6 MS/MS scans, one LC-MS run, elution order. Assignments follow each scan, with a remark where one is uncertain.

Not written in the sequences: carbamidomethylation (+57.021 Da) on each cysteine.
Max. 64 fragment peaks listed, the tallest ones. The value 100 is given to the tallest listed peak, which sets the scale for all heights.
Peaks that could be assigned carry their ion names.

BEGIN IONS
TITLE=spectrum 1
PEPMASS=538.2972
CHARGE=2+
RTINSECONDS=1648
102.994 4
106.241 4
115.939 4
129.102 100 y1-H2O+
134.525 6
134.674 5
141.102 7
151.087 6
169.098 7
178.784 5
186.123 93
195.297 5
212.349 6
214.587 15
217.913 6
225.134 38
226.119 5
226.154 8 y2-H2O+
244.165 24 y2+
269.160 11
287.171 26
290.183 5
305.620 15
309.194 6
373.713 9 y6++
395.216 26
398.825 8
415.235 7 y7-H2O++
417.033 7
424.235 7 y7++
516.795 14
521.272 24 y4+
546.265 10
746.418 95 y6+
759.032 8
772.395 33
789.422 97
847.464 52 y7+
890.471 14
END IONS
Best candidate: GK[Acetyl]TPKYNPK isolated at M+1 (prob. 0.40); alternatively GKTPK[Acetyl]YN[Deamidated]PK (prob. 0.20)

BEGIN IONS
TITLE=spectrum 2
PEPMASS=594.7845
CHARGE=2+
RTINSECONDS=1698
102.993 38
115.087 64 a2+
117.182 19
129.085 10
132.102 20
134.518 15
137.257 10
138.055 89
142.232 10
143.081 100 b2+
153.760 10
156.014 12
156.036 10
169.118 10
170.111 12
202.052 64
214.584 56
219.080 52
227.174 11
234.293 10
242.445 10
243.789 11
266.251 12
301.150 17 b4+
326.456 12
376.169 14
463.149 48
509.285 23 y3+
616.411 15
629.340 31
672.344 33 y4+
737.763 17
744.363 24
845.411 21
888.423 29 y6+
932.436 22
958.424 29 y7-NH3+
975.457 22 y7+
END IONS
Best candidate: AAASTDYYK[Carbamyl]R (prob. 0.90)
Calculated mass: 1187.5571 Da

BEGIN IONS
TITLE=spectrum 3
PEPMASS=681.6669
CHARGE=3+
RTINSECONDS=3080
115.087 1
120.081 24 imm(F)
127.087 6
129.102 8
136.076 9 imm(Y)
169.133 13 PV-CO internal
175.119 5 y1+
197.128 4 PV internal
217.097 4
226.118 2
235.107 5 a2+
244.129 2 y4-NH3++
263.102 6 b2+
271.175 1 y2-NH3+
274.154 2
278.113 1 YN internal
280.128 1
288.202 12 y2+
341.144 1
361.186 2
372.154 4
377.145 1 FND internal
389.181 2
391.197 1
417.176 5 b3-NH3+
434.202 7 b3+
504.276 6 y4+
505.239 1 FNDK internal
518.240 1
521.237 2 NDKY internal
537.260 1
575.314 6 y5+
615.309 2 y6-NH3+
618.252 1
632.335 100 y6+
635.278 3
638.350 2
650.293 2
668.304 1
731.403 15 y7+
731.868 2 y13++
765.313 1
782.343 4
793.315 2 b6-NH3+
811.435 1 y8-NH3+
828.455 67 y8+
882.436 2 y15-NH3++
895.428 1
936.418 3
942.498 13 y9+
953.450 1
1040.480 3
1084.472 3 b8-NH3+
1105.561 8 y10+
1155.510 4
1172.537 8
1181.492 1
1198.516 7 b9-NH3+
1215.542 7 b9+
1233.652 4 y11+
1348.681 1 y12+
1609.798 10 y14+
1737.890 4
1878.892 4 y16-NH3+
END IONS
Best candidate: FDK[Carbamyl]FNDKYNPVGASELR (prob. 0.90)
Calculated mass: 2041.9858 Da

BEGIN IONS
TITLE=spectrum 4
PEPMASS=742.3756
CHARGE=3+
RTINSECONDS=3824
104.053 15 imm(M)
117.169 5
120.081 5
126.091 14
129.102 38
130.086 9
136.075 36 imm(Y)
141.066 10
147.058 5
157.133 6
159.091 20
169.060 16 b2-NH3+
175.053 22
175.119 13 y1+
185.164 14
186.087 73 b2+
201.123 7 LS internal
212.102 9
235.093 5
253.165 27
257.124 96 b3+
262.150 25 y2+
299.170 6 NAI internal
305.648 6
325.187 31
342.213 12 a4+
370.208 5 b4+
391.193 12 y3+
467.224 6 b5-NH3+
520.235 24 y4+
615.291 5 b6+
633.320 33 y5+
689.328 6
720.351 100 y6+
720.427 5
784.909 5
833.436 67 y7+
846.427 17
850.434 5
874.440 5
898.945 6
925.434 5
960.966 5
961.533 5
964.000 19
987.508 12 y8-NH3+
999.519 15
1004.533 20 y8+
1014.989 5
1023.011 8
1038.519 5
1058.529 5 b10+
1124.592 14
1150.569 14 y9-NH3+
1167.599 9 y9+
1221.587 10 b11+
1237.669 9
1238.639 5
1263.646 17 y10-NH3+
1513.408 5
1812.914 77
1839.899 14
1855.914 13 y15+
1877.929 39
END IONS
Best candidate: ANAINMSDKLYK[Carbamyl]LSLEESR (prob. 0.90)
Calculated mass: 2224.1158 Da

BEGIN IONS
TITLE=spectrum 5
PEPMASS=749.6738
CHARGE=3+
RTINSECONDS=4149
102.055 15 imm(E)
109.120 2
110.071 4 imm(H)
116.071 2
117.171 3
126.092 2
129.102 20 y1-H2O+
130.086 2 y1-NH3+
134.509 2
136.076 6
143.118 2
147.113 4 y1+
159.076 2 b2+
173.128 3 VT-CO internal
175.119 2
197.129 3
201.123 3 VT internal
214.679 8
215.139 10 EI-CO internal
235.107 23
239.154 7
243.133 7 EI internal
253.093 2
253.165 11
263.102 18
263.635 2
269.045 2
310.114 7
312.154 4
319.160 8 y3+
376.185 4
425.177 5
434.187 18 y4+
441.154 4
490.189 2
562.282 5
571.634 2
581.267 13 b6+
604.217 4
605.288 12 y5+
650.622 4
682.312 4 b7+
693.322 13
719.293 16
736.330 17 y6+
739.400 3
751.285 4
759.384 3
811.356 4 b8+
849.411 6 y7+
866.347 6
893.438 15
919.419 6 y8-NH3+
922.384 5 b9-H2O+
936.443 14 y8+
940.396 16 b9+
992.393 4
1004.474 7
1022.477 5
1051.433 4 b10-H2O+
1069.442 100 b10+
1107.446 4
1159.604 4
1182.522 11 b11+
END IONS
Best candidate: ASGEHVTEEEIESLMK[Carbamyl]DGDK (prob. 0.90)
Calculated mass: 2246.0009 Da

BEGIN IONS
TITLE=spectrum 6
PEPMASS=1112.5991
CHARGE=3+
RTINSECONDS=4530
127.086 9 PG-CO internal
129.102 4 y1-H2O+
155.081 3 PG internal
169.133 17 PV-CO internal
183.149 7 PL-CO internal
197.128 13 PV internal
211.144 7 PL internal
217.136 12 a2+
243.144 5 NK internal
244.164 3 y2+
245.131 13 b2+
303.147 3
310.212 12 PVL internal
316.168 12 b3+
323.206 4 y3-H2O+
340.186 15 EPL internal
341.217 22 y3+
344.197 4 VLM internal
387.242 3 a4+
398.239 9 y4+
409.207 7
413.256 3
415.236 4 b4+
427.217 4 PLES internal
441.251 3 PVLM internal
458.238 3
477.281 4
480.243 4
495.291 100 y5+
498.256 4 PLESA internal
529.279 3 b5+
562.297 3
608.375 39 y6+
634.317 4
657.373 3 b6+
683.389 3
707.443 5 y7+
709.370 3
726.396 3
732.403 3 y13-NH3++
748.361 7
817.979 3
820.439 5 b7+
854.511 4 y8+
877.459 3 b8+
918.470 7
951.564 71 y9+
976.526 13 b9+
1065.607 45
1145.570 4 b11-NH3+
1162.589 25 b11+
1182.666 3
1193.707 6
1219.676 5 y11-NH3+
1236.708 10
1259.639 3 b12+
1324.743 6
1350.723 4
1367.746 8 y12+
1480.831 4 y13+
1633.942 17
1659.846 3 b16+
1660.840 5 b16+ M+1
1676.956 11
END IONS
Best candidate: IMAVNKYGVGEPLESAPVLMK[Acetyl]N[Deamidated]PFVLPGPPK (prob. 0.90)
Calculated mass: 3334.7709 Da

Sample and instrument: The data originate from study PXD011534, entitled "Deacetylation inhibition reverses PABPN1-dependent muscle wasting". The specimen is from Mus musculus. The digest was prepared with trypsin. Data acquired on Q Exactive.